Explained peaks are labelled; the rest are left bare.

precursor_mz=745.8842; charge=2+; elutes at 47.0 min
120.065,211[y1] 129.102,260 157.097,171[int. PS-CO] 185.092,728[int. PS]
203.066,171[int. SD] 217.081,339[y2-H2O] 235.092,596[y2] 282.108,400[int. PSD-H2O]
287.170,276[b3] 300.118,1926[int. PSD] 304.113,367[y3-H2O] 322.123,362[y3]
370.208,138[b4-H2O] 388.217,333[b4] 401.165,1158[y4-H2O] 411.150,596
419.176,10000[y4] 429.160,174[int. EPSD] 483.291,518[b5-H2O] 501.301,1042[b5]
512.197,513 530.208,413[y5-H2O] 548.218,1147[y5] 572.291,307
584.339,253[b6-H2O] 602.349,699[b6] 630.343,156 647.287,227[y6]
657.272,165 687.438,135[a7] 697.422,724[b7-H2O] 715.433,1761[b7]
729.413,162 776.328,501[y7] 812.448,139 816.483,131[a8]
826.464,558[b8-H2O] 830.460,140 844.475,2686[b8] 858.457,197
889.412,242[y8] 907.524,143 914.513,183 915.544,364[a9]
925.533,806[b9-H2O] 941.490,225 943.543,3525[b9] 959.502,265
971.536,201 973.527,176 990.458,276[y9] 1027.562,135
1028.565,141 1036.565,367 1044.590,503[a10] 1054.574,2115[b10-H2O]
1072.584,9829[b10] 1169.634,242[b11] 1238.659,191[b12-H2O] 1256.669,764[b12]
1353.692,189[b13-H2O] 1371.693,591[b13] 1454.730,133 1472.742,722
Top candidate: TGKTITLEVEPSDT, probability 0.99
Modifications: none; Calculated monoisotopic mass: 1489.7512 Da; Mass error: +1.8 ppm; Explained intensity: 90%; Cleavages seen: 11 of 13; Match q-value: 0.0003; Neutral mass: 1489.754 Da

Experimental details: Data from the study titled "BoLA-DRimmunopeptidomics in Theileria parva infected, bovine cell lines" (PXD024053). The biological material was derived from Bos taurus. The peptides were measured without protease digestion.